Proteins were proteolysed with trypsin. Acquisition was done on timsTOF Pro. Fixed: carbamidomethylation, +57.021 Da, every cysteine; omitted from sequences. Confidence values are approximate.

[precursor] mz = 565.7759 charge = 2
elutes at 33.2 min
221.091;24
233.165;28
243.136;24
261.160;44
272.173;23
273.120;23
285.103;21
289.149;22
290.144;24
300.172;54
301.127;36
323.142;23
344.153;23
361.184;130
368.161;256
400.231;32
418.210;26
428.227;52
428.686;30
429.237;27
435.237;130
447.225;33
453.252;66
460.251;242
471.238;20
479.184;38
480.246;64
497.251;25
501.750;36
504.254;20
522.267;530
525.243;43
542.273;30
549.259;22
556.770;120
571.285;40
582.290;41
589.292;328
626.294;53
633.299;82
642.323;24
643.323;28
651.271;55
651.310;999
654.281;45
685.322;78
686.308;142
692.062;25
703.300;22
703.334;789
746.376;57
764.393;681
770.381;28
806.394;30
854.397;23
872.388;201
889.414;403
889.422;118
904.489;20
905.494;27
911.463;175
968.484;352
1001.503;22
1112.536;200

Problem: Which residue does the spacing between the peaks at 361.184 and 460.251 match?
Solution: The observed gap, 99.067, agrees with the residue mass of valine (V), 99.068.

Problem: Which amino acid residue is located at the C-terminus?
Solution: Arginine, written R.

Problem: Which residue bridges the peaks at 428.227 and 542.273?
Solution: Observed 114.046, residue mass 114.043, matched to asparagine (N).

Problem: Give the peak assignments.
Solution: y2+ +DR = 290.144, y3+ +A = 361.184, y4+ +V = 460.251, y5+ +E = 589.292, y6+ +N = 703.334, y7+ +W = 889.414, y8++ +L = 501.750, b4+ = 428.227, b5+ +N = 542.273, b7+ +EV = 770.381, y2-NH3+ = 273.120, y3-NH3+ = 344.153, y5-H2O+ = 571.285, y6-H2O+ = 685.322, y6-NH3+ = 686.308, y7-NH3+ = 872.388, b5-NH3+ = 525.243, b6-NH3+ = 654.281, a4+ = 400.231, prec-H2O++ = 556.770

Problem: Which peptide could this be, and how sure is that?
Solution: AGLWNEVADR (90%)
Another precursor seems to contribute: YGFIESPYR [z=2] - b2+ = 221.091, b3+ = 368.161, y3+ = 435.237, y4+ = 522.267, y5+ = 651.310, y6+ = 764.393, y7+ = 911.463, y8+ = 968.484